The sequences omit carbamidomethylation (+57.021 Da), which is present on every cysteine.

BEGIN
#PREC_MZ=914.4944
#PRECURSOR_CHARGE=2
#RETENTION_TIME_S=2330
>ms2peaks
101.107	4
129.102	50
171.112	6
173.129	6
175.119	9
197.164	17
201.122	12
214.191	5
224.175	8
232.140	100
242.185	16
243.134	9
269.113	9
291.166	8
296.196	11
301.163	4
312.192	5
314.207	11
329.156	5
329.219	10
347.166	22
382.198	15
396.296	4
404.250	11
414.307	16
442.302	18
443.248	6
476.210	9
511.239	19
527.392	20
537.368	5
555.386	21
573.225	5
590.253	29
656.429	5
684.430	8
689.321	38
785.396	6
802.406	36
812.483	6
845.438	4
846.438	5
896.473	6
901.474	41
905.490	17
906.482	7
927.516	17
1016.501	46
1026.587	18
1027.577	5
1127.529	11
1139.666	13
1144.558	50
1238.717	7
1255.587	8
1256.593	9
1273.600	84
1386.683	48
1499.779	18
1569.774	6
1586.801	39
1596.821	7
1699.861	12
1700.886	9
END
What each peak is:
y1	175.119
y2	232.140
y3	347.166
y4	476.210
y5	590.253
y6	689.321
y7	802.406
y8	901.474
y9	1016.501
y10	1144.558
y11	1273.600
y12	1386.683
y13	1499.779
y14	1586.801
b2	242.185
b3	329.219
b4	442.302
b5	555.386
b6	684.430
b7	812.483
b8	927.516
b9	1026.587
b10	1139.666
y3-H2O	329.156
y5-NH3	573.225
y10-NH3	1127.529
y11-H2O	1255.587
y14-NH3	1569.774
y14-NH3++	785.396
b2-H2O	224.175
b3-NH3	312.192
a1	101.107
a2	214.191
a4	414.307
a5	527.392
a6	656.429
prec-H2O++	905.490
int(LS-CO)	173.129
int(LS)	201.122
int(LE)	243.134
int(LSL-H2O)	296.196
int(LSL)	314.207
int(SLLE)	443.248
y11-H2O iso1	1256.593
Likeliest peptide: KLSLLEQDVIVNEDGR, 0.99
Mods: none; Calculated monoisotopic mass: 1826.9738 Da

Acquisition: Experimental condition: run type: standard. Precursors were fragmented using HCD. These are synthetic peptides, not a digest.